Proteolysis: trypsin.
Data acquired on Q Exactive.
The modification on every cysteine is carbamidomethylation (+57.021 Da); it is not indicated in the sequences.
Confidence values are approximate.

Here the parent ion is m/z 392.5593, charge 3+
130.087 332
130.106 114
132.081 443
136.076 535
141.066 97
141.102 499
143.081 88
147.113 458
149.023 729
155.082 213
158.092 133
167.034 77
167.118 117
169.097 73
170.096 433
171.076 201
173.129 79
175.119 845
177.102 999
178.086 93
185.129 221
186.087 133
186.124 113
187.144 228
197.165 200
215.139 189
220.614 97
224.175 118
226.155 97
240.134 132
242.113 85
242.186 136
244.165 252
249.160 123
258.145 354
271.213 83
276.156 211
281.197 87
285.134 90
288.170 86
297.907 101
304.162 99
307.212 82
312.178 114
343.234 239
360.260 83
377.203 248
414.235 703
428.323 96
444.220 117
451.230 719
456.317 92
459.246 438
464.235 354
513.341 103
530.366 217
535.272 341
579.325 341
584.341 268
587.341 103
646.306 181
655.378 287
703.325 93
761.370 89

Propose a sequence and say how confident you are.
KITIGQASTEK
Confidence in the match: 99%

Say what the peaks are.
147.113 is y1+, 276.156 is y2+, 377.203 is y3+, 464.235 is y4+, 535.272 is y5+, 242.186 is b2+, 343.234 is b3+, 456.317 is b4+, 513.341 is b5+, 130.087 is y1-NH3+, 258.145 is y2-H2O+, 646.306 is y6-NH3+, 703.325 is y7-NH3+, 224.175 is b2-H2O+, 428.323 is a4+

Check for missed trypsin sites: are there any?
It contains 1, located after K1.